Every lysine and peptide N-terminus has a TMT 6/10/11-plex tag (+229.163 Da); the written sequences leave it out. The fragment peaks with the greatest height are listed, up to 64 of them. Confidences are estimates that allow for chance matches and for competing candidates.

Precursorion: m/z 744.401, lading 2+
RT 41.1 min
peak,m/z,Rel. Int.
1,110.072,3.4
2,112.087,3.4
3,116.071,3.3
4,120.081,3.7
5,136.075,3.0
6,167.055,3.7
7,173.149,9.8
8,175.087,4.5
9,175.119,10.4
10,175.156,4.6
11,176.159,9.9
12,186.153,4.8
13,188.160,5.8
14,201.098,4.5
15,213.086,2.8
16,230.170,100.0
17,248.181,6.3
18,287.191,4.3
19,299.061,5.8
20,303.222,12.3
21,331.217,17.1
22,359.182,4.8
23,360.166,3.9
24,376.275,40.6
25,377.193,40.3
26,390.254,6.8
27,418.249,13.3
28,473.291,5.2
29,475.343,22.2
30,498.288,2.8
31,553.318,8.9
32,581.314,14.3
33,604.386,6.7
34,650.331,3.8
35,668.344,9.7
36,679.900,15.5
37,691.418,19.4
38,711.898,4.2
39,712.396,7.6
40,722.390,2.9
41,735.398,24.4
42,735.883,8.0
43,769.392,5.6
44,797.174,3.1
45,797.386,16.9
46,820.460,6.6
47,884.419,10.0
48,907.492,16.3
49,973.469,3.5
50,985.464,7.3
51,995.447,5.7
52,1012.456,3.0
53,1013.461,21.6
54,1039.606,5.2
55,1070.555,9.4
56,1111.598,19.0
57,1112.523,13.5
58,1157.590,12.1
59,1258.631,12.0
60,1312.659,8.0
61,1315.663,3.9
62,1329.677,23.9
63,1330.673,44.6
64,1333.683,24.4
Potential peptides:
1. TSYSESEVK [high]
Modified residues: only the fixed ones
Elemental formula: C59[13C]8H108N12[15N]2O23
Share of listed intensity explained: 57%
Bond coverage: 8 of 8
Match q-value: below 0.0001
Protein match: Obscurin (OBSCN, A0A9L0SKN7)
Residues: 8774-8782
Precursor neutral mass: 1486.787 Da
Stretches of unproven order: none
Ions assigned:
ion	m/z
Imm-Y	136.075
cleaved tag	230.170
a1	303.222
b1	331.217
y1	376.275
a2	390.254
b2	418.249
y2	475.343
a3	553.318
b3	581.314
y3	604.386
b4-H2O	650.331
b4	668.344
y4	691.418
prec-H2O 2+	735.398
prec-NH3 2+	735.883
a5	769.392
b5	797.386
y5	820.460
b6	884.419
y6	907.492
a7	985.464
b7-H2O	995.447
b7	1013.461
y7	1070.555
b8	1112.523
y8	1157.590

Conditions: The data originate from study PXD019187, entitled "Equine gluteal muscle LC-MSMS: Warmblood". In terms of species, the sample is from Equus caballus. Sample conditions: strain: Warmblood; material: gluteus medius muscle; mixed groups: myofibrillar myopathy and control horses in one TMT10 set; extract: RIPA buffer protein extract, tryptic peptides. Protein cleavage by trypsin. Measured on Q Exactive HF.